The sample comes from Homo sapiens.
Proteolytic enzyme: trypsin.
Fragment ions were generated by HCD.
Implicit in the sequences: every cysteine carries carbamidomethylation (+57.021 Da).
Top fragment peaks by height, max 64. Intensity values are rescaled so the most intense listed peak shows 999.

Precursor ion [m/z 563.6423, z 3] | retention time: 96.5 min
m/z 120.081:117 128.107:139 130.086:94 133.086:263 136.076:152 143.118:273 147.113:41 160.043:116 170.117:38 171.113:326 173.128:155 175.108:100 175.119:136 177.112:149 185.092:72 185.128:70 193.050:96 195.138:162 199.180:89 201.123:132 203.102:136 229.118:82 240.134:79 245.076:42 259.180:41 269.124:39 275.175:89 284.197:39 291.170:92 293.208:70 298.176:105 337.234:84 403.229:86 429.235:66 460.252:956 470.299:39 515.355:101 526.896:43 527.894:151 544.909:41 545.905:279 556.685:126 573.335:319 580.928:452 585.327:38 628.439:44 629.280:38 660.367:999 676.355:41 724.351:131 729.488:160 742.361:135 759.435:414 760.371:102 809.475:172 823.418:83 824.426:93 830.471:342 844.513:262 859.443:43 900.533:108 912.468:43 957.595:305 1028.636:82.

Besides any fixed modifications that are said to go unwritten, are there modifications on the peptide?
No, none.

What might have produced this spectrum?
TTISLDEVAVSLGVER (99%)

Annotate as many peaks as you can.
| m/z | ion |
|---|---|
| 175.119 | y(1) |
| 403.229 | y(3) |
| 460.252 | y(4) |
| 573.335 | y(5) |
| 660.367 | y(6) |
| 759.435 | y(7) |
| 830.471 | y(8) |
| 203.102 | b(2) |
| 760.371 | b(7) |
| 859.443 | b(8) |
| 185.092 | b(2)-H2O |
| 298.176 | b(3)-H2O |
| 742.361 | b(7)-H2O |
| 912.468 | b(9)-H2O |
| 175.108 | a(2) |
| 143.118 | internal VA-CO |
| 171.113 | internal VA |
| 173.128 | internal IS-CO |
| 201.123 | internal IS |
| 229.118 | internal LD |
| 245.076 | internal DE |
| 429.235 | internal ISLD |